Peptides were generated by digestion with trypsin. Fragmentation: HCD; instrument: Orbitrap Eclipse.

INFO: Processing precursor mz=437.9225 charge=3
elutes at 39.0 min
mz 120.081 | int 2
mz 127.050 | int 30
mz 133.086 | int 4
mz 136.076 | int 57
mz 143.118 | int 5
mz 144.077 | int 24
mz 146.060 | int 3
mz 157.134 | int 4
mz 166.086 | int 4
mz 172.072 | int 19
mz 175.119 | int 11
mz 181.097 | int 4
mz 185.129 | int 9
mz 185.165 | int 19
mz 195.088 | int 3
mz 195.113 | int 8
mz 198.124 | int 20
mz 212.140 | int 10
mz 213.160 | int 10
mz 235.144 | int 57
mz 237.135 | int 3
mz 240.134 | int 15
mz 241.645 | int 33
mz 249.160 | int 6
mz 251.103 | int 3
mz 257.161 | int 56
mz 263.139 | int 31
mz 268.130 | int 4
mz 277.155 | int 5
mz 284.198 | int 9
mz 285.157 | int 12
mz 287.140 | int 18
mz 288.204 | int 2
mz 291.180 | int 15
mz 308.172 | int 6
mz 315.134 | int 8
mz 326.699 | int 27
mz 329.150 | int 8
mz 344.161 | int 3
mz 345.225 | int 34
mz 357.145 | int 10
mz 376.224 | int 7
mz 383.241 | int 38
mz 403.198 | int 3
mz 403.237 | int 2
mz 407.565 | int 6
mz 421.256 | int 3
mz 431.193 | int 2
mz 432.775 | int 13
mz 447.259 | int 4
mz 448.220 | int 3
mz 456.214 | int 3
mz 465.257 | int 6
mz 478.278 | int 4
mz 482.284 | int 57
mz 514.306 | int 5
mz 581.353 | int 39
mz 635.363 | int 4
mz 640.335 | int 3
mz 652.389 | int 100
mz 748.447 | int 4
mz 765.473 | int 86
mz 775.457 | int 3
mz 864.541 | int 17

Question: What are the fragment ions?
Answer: immonium Y 136.08, a1 144.08, int. IA-CO 157.13, b1 172.07, y1 175.12, int. IA 185.13, int. VI-CO 185.17, int. HG 195.09, int. VI 213.16, int. YV-CO 235.14, int. VH 237.14, y4^2+ 241.65, int. LY-CO 249.16, a2 257.16, int. YV 263.14, b2-NH3 268.13, int. LY 277.16, int. VIA 284.20, b2 285.16, y2 288.20, y5^2+ 291.18, int. AVH 308.17, y6^2+ 326.70, y3 345.23, int. LYV 376.22, y7^2+ 383.24, int. IAVH 421.26, b3-NH3 431.19, y8^2+ 432.78, int. YVIA 447.26, b3 448.22, y4-NH3 465.26, y4 482.28, y9^2+ 514.31, y5 581.35, y6-NH3 635.36, y6 652.39, y7-NH3 748.45, y7 765.47, y8 864.54

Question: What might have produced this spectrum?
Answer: [+57.0215]-NLYVIAVHGIR
Confidence: 0.85
Other possibilities: something unlisted - 0.15

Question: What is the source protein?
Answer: Large ribosomal subunit protein uL14 (RpL23, P48159), residues 36 to 46 (other genes whose proteins hold it: 1).